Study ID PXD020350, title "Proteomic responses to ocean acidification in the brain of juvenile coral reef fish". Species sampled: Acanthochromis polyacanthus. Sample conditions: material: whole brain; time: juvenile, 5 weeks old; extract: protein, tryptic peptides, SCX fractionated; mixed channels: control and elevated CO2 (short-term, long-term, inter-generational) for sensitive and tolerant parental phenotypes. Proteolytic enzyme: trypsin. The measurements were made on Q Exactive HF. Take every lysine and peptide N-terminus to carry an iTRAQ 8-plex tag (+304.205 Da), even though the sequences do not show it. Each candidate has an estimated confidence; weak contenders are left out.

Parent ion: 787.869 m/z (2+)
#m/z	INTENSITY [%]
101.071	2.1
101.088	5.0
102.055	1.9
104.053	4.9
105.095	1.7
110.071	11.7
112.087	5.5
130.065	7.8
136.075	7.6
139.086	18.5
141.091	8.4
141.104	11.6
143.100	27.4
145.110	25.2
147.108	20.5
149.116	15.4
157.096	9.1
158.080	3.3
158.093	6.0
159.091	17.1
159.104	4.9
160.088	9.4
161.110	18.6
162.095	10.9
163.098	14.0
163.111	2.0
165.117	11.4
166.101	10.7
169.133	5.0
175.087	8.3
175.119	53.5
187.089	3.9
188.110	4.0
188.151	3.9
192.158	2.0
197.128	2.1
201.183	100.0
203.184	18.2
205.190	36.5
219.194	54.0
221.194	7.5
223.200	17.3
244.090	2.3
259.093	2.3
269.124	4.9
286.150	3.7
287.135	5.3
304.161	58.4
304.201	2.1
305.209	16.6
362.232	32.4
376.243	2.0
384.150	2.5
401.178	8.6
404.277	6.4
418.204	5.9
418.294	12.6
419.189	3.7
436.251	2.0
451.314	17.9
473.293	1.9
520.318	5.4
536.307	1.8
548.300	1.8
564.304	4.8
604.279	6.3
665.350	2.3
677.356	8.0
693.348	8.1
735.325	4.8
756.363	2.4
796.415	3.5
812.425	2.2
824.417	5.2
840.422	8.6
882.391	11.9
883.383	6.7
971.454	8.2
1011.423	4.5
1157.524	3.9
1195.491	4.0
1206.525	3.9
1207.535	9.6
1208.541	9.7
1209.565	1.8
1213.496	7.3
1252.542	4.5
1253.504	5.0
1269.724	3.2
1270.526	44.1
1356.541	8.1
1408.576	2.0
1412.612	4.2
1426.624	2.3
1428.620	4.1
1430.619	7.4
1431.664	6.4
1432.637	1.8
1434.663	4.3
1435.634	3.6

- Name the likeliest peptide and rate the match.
  #1 GW[Oxidation]EFMWNER [0.95]

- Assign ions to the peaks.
  imm(E) at 102.055 | imm(M) at 104.053 | imm(R-NH3) at 112.087 | y1-NH3 at 158.093 | imm(W) at 159.091 | y1 at 175.119 | y2-H2O at 286.150 | y2-NH3 at 287.135 | y2 at 304.161 | cleaved tag at 305.209 | b1 at 362.232 | y3-NH3 at 401.178 | y3 at 418.204 | a2 at 536.307 | b2 at 564.304 | y4 at 604.279 | a3 at 665.350 | b3 at 693.348 | y5 at 735.325 | a4 at 812.425 | b4 at 840.422 | y6 at 882.391 | b5 at 971.454 | y7 at 1011.423 | b6 at 1157.524 | y8-H2O at 1195.491 | y8 at 1213.496